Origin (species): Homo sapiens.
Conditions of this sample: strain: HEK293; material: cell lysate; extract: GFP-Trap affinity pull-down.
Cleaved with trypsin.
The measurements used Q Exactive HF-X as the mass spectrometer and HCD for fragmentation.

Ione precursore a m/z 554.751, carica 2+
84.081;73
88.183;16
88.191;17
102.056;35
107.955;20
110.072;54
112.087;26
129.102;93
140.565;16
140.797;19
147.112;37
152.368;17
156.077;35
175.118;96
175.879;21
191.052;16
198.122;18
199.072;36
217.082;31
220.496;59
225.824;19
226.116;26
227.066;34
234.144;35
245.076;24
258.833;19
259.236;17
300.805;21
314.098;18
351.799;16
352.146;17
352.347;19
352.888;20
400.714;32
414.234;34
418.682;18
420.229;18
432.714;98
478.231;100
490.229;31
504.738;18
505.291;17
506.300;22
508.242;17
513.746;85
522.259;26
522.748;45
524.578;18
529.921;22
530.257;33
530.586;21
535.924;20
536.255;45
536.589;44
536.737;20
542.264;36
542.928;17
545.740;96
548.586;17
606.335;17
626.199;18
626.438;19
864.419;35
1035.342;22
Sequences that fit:
1. EDSGNKPM[+15.9949]SK, 99%
Modified residues: oxidation on M8
Formula: C43H73N13O19S
Explained intensity: 41%
Bond coverage: 5 of 9
From protein: Survival of motor neuron-related-splicing factor 30 (SMNDC1, O75940)
Residues the ladder does not order: S3-K6, P7-M8
Marked peaks: 147.112: y1 +K | 234.144: y2 +S | 478.231: y4 +PM[+15.9949] | 864.419: y8 | 432.714: y8^2 | 490.229: y9^2 +D | 245.076: b2 +ED | 129.102: y1-18 | 414.234: y4-64 | 400.714: y8-64^2 | 227.066: b2-18 | 314.098: b3-18 | 102.056: a1 | 217.082: a2 | 522.748: parent-64^2 | 545.740: parent-18^2 | 84.081: K-17 immonium